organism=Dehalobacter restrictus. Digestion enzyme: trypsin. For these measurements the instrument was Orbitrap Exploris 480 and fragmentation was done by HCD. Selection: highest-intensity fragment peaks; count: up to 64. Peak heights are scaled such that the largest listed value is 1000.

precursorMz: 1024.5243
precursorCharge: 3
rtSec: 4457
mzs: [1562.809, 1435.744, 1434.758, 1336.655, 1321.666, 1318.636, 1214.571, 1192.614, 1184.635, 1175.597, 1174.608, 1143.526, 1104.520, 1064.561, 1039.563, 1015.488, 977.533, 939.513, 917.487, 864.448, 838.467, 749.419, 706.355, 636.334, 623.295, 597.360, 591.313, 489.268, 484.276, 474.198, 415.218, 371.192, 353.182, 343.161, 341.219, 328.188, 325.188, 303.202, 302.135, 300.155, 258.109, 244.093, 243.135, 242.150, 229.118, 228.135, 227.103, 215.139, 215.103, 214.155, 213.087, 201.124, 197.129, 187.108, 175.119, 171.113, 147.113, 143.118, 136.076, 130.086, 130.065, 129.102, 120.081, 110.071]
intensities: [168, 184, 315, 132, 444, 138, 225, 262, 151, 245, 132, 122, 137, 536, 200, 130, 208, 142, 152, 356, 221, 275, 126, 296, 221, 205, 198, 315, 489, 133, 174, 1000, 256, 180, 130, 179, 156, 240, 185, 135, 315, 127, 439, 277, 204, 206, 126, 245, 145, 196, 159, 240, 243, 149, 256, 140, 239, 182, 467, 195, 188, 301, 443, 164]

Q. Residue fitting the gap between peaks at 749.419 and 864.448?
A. The gap is 115.029, which matches aspartate (D), residue mass 115.027.

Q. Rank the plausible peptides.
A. LEQIINDLDQNNVQLEQSLDLFGEGVK
Conf.: near certain

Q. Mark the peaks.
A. b3 371.192, y10 1064.561, b4 484.276, y12 1321.666, immonium F 120.081, b2 243.135, y8 864.448, internal-EQ 258.109, y5 489.268, y13 1434.758, y1-H2O 129.102, y6 636.334, internal-QI 242.150, y7 749.419, y11 1192.614, b3-H2O 353.182, a2 215.139, y11-NH3 1175.597, y3 303.202, internal-SL 201.124, y1 147.113, y9 977.533, internal-IN 228.135, b5 597.360, internal-DL 229.118, internal-QI-CO 214.155, y1-NH3 130.086, internal-IND 343.161, y4-NH3 415.218, y14 1562.809, b8 939.513, y11-H2O 1174.608, internal-IIN 341.219, internal-DQ 244.093